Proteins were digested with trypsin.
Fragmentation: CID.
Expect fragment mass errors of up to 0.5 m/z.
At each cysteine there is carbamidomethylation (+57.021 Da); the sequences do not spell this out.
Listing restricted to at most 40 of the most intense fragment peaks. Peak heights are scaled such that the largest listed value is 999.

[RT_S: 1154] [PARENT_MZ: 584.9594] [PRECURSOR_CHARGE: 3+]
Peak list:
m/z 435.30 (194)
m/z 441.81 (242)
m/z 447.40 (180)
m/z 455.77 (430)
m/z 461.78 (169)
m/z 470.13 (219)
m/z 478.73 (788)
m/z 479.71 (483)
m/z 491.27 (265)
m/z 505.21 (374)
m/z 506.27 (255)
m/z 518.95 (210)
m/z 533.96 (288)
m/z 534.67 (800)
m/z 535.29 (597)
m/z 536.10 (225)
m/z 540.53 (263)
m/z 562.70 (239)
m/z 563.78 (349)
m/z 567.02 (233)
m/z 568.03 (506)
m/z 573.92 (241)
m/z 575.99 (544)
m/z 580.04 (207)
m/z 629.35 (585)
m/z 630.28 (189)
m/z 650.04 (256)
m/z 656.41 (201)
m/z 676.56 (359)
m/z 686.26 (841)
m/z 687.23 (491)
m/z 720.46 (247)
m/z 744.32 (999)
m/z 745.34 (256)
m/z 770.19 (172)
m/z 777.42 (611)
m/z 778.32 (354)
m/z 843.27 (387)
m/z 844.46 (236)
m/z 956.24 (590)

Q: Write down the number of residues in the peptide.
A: It contains 15 residues.

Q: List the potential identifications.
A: AQNKEDSHVDVQVQR
Certainty: 0.99

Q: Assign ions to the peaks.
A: [(629.35, "y5"), (744.32, "y6"), (843.27, "y7"), (534.67, "y9(2+)"), (656.41, "y11(2+)"), (720.46, "y12(2+)"), (777.42, "y13(2+)"), (686.26, "b6"), (455.77, "b8(2+)"), (505.21, "b9(2+)"), (562.70, "b10(2+)"), (676.56, "b12(2+)"), (630.28, "y5 iso1"), (687.23, "b6 iso1"), (745.34, "y6 iso1"), (844.46, "y7 iso1")]

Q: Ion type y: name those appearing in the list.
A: y5, y6, y7, y9, y11, y12 and y13.

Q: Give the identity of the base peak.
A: Peak at m/z 744.32, assigned y6: the last 6 residues (DVQVQR), charge 1+.